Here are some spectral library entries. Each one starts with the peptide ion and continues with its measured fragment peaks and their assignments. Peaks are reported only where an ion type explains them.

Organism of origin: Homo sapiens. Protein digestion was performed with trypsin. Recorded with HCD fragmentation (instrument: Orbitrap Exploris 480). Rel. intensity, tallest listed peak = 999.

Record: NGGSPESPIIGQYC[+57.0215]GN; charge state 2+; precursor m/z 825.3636
133.043 271 immonium C(cam)
133.061 301 y1
136.076 659 immonium Y
172.072 292 b2
173.056 477 y2-17
190.082 355 y2
229.094 213 b3
314.134 544 int(SPE)
316.125 506 b4
349.153 257 int(GQY)
350.112 999 y3
513.175 275 y4
524.275 222 int(PESPI)
637.351 265 int(PESPII)
681.229 248 y6-17
811.340 336 y7
Reliability: 0.99

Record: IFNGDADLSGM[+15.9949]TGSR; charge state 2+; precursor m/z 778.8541
120.081 684 immonium F
172.072 205 int(NG)
175.119 70 y1
233.164 999 a2
261.159 409 b2
262.118 161 int(FN)
287.099 196 int(NGD)
319.174 101 y3
358.135 65 int(NGDA)
375.203 115 b3
420.220 137 y4
432.221 57 b4
434.165 112 int(FNGD)
547.254 65 b5
560.279 110 y6-64
624.271 340 y6
647.311 323 y7-64
711.308 788 y7
733.320 58 b7
760.392 267 y8-64
824.389 388 y8
875.420 329 y9-64
939.414 435 y9
946.451 342 y10-64
1010.455 375 y10
1061.488 196 y11-64
1118.508 390 y12-64
1125.479 132 y11
1182.504 463 y12
1232.551 533 y13-64
1279.513 96 y13-17
1296.544 491 y13
1443.600 72 y14
Reliability: 0.99

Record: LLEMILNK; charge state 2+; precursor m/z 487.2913
129.102 188 y1-18
130.086 61 y1-17
147.113 89 y1
199.180 999 a2
227.176 218 b2
233.097 43 int(EM-28)
244.129 71 y2-17
245.132 72 int(MI)
261.090 215 int(EM)
261.155 385 y2
356.162 77 int(LEM-18)
356.219 64 b3
357.215 49 y3-17
374.174 288 int(LEM)
374.240 311 y3
618.361 148 y5
729.394 101 y6-18
747.403 450 y6
860.483 218 y7
Reliability: 0.99